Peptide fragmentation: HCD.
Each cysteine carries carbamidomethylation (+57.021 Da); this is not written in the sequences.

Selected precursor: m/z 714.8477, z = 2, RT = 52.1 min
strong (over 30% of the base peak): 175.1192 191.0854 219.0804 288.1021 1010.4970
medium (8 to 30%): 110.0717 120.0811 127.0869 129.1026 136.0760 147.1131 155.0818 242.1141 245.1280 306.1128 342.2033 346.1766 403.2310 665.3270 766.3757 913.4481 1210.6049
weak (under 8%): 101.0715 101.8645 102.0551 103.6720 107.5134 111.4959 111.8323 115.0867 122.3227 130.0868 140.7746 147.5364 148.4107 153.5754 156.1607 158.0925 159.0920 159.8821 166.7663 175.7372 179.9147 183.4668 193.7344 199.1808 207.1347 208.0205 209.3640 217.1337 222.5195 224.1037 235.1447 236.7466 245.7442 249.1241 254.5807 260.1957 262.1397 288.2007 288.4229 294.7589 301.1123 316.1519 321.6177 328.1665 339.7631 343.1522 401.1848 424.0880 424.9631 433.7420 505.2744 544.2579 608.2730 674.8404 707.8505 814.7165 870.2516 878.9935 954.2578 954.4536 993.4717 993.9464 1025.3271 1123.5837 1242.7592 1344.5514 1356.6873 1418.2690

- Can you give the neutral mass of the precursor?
  1427.681 Da, which is the difference m/z − 1.00728 multiplied by 2.

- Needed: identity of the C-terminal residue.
  Arginine [R].

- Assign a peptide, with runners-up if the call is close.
  M(+15.99)ASLPFTFDVER
Estimated probability: 99%

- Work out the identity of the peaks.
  [(219.0804, "b2"), (1010.4970, "y8"), (288.1021, "b3-18"), (191.0854, "a2"), (175.1192, "y1"), (155.0818, "b2-64"), (403.2310, "y3"), (306.1128, "b3"), (120.0811, "Imm-F"), (766.3757, "y6"), (1210.6049, "y10"), (242.1141, "b3-64"), (913.4481, "y7"), (245.1280, "internal-PF"), (346.1766, "internal-PFT"), (665.3270, "y5"), (217.1337, "internal-PF-28"), (608.2730, "internal-PFTFD"), (401.1848, "b4-18"), (1123.5837, "y9"), (993.4717, "y8-17"), (249.1241, "internal-FT"), (328.1665, "internal-PFT-18"), (158.0925, "y1-17"), (102.0551, "Imm-E")]

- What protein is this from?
  5'-3' exoribonuclease 2 (XRN2, Q9H0D6), residues 319 to 330.

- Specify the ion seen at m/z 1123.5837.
  m/z 1123.5837 is identified as y9, representing the last 9 residues (LPFTFDVER), charge 1+.